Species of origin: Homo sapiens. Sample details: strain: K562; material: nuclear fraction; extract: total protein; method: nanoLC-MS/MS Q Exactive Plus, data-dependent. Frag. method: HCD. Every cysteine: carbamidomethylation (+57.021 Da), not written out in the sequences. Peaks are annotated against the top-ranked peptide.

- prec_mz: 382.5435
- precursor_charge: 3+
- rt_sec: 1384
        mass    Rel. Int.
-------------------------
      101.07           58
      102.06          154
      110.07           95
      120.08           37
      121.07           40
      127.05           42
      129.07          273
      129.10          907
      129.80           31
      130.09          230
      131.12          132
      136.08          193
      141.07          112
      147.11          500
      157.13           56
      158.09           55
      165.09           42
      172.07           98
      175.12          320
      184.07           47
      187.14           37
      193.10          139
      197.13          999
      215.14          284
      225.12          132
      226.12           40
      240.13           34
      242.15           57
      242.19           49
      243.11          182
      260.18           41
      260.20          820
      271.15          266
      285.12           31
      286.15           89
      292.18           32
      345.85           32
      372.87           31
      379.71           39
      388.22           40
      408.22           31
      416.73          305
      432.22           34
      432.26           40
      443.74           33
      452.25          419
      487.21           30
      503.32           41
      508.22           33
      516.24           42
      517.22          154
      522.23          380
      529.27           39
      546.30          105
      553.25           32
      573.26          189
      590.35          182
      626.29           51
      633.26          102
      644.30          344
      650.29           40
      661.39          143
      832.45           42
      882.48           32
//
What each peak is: y1+ = 147.11, y2+ = 260.20, y4+ = 503.32, y5+ = 590.35, y6+ = 661.39, y7++ = 388.22, y8+ = 832.45, y8++ = 416.73, y9++ = 452.25, y1-H2O+ = 129.10, y1-NH3+ = 130.09, y2-H2O+ = 242.19, y7-NH3++ = 379.71, y8-NH3++ = 408.22, y9-NH3++ = 443.74, b2-H2O+ = 225.12, a1+ = 102.06, a2+ = 215.14, internal LAG = 242.15, internal AGN = 243.11
Sequence: ELAGNASKDLK
Certainty: secure
PTMs: none; Monoisotopic mass: 1144.6088 Da; Error: -0.1 ppm; Share of listed intensity explained: 48%; Measured neutral mass: 1144.609 Da